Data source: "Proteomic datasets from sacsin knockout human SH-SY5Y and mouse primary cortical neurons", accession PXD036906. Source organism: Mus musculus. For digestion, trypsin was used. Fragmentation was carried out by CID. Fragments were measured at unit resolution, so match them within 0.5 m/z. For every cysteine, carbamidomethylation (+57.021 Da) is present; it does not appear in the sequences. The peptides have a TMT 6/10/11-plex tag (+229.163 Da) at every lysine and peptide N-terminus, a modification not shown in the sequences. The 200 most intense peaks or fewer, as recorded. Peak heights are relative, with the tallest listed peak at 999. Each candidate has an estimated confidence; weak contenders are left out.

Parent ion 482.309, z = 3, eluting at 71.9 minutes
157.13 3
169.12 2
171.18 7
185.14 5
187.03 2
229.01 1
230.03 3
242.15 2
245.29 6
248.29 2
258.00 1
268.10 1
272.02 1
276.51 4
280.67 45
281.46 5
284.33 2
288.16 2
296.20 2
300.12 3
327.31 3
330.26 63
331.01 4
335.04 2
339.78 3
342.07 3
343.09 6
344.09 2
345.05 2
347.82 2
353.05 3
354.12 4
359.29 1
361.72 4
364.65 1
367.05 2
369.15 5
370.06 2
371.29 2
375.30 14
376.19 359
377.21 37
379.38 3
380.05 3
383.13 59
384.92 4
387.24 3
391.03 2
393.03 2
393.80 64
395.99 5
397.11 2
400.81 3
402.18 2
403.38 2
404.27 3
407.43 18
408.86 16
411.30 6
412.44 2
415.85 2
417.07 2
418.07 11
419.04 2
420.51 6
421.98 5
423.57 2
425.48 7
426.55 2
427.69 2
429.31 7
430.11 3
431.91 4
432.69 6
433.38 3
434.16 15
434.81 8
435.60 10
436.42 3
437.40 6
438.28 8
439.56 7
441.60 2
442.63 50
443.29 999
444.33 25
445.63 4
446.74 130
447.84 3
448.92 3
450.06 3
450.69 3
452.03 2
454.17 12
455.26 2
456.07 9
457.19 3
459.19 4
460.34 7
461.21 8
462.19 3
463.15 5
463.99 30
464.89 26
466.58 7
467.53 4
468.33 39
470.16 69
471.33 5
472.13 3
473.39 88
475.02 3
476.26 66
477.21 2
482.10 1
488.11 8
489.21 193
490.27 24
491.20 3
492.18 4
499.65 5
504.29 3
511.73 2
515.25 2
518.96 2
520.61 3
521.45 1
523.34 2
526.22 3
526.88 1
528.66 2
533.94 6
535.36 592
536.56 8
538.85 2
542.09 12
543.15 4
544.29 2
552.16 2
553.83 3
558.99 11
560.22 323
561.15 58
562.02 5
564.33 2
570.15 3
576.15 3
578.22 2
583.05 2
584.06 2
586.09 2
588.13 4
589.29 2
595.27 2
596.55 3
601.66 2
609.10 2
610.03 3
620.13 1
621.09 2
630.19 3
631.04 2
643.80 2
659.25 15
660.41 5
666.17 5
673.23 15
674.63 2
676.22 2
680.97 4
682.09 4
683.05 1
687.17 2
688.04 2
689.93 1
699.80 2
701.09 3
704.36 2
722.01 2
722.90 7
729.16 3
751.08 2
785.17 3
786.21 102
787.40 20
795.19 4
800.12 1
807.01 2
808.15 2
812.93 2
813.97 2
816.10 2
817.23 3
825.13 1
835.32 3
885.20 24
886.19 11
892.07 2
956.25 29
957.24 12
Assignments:
376.19,y1
489.21,y2
560.22,y3
280.67,y3 2+
330.26,y4 2+
786.21,b5
393.80,b5 2+
885.20,b6
443.29,b6 2+
956.25,b7
535.36,b8 2+
476.26,precursor-H2O 3+
377.21,y1 isotope
490.27,y2 isotope
561.15,y3 isotope
787.40,b5 isotope
886.19,b6 isotope
957.24,b7 isotope
Ranking:
1. LTDNLVALK | 99%
Modified residues: only the fixed ones
Formula: C60[13C]8H119N13[15N]2O18
Explained intensity: 72%
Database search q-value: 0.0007
Source protein: Cyclin-dependent kinase 16 (Cdk16, Q04735)
Position in protein: 186-194